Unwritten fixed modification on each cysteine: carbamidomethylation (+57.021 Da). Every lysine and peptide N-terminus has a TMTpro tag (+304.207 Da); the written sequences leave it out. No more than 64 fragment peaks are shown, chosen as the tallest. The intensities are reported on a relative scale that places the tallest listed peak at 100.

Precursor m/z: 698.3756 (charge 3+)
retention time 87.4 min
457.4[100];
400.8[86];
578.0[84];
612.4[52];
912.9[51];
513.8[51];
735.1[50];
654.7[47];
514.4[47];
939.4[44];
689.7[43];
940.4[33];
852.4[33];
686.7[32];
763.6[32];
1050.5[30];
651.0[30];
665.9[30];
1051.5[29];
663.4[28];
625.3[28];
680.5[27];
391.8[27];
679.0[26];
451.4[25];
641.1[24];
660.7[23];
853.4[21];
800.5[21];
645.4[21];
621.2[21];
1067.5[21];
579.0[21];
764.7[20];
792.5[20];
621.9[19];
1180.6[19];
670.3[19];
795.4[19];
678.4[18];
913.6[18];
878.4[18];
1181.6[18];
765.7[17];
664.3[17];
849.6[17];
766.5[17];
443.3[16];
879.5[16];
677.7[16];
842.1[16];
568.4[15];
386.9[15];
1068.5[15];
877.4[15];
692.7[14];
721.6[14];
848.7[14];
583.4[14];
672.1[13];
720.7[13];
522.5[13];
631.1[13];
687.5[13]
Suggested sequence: DGVSHLIQSGGLGGLQHN (near certain, 99%)
Mods: only the fixed ones | Mass error: +3.0 ppm | Share of listed intensity explained: 55% | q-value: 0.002 | Cleavage: one end was not made by the enzyme
Explained peaks: b6 2+ (457.4), b5 2+ (400.8), b8 2+ (578.0), b9-H2O 2+ (612.4), b16 2+ (912.9), b7 2+ (513.8), b12 2+ (735.1), b17 3+ (654.7), y10 (939.4), y10 13C (940.4), y9 (852.4), b13 2+ (763.6), b4 (663.4), y6 (625.3), y9 13C (853.4), b5 (800.5), b4-H2O (645.4), b9 2+ (621.2), y11 (1067.5), y12 (1180.6), y8 (795.4), b11 2+ (678.4), b6 (913.6), y12 13C (1181.6), y5 (568.4), y11 13C (1068.5), b15 2+ (848.7)

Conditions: The biological material was derived from Rattus norvegicus. Experimental condition: strain: Sprague Dawley; material: supraoptic nucleus (neuronal cell bodies); group: treatments mixed within TMT plex: control and 48 h water deprivation; fraction: 12. enzyme=trypsin. MS2 spectra: CID, acquired on Orbitrap Fusion Lumos. Expect fragment mass errors of up to 0.5 m/z.